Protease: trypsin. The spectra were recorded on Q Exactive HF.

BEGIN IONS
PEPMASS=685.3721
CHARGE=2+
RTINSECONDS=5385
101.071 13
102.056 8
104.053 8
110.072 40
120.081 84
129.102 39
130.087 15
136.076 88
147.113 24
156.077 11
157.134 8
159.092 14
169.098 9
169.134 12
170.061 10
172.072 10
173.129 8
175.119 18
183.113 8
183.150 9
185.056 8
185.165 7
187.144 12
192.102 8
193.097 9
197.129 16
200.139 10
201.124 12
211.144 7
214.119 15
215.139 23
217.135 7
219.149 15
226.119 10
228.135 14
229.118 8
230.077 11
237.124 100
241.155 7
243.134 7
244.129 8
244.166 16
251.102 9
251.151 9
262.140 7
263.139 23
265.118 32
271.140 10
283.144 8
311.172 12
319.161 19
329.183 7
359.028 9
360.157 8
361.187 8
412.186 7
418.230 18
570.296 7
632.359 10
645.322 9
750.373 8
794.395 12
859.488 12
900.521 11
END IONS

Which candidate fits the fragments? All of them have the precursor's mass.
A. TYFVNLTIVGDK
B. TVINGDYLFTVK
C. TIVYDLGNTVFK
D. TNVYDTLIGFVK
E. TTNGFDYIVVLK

Answer: A, TYFVNLTIVGDK.

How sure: firm, 99%
Explained peaks: 120.081 (immonium F), 129.102 (y1-H2O), 130.087 (y1-NH3), 136.076 (immonium Y), 147.113 (y1), 187.144 (int(LT-CO)), 197.129 (int(LT-H2O)), 200.139 (int(NL-CO)), 214.119 (int(VN)), 215.139 (int(LT)), 228.135 (int(NL)), 237.124 (a2), 244.129 (y2-H2O), 262.140 (y2), 265.118 (b2), 311.172 (int(NLT-H2O)), 319.161 (y3), 329.183 (int(NLT)), 361.187 (int(FVN)), 412.186 (b3), 418.230 (y4), 632.359 (y6), 859.488 (y8)